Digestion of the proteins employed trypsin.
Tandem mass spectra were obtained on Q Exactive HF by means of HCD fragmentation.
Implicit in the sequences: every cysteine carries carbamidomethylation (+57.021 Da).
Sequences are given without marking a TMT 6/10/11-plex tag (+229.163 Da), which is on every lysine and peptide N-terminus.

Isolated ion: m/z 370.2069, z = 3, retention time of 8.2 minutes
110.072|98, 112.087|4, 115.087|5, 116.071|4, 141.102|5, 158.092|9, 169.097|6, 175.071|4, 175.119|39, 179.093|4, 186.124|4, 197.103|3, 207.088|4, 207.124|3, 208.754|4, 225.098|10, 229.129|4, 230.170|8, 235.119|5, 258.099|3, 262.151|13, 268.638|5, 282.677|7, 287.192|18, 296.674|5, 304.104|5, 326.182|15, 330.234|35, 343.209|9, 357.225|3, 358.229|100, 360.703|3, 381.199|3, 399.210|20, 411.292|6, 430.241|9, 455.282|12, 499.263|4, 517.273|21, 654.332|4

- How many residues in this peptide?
  Its length is 9 residues.

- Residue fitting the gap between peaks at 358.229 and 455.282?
  The gap comes to 97.053. The residue that fits is proline (P), residue mass 97.053.

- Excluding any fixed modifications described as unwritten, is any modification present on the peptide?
  None to report.

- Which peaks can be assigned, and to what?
  * 175.119 = y1 +R
* 343.209 = y3 +PA
* 430.241 = y4 +S
* 517.273 = y5 +S
* 654.332 = y6 +H
* 287.192 = b1 +G
* 358.229 = b2 +A
* 455.282 = b3 +P
* 296.674 = b4^2 +H
* 158.092 = y1-17
* 229.129 = y2-17
* 326.182 = y3-17
* 499.263 = y5-18
* 330.234 = a2
* 141.102 = internal-AP-28
* 169.097 = internal-AP
* 175.071 = internal-SS
* 197.103 = internal-HS-28
* 207.088 = internal-HS-18
* 207.124 = internal-PH-28
* 225.098 = internal-HS
* 235.119 = internal-PH
* 110.072 = immonium H
* 112.087 = immonium R-17
* 230.170 = cleaved tag

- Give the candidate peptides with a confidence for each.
  GAPHSSPAR - 0.99